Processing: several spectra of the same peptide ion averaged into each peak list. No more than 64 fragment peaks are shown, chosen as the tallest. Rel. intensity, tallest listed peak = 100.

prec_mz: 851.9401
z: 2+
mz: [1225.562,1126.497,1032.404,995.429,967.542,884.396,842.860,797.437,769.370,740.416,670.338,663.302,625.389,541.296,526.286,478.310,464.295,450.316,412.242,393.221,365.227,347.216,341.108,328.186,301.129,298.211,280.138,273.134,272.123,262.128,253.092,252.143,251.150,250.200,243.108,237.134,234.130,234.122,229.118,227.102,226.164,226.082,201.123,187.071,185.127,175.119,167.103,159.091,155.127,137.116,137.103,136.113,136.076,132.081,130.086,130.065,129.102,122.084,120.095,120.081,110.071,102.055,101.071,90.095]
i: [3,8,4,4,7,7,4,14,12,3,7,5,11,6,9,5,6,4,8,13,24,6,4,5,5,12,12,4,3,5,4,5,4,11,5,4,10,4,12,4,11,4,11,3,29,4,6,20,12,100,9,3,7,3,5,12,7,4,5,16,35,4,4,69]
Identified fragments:
| m/z | ion |
|---|---|
| 155.127 | y1 |
| 226.164 | y2 |
| 412.242 | y3 |
| 526.286 | y4 |
| 769.370 | y7 |
| 884.396 | y8 |
| 1126.497 | y10 |
| 1225.562 | y11 |
| 250.200 | b2 |
| 365.227 | b3 |
| 478.310 | b4 |
| 137.116 | y1-H2O |
| 995.429 | y9-NH3 |
| 347.216 | b3-H2O |
| 450.316 | a4 |
| 328.186 | int(DLV) |
| 464.295 | int(K[Label:13C(6)15N(2)]DLV) |
| 101.071 | immonium Q |
| 102.055 | immonium E |
| 159.091 | immonium W |
Best candidate: LK[Label:13C(6)15N(2)]DLVNQDGGENWAK[Label:13C(6)15N(2)]
Confidence in the match: high, 99%
Competing matches: none found
Modifications: a heavy SILAC label on K2 and a heavy SILAC label on K15 | Cleavages seen: 10 of 14 | Protein match: Fumarate reductase flavoprotein subunit (frdA, P00363) | Taxon: Escherichia coli

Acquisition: The sample was taken from Escherichia coli. Which fragmentation method? HCD.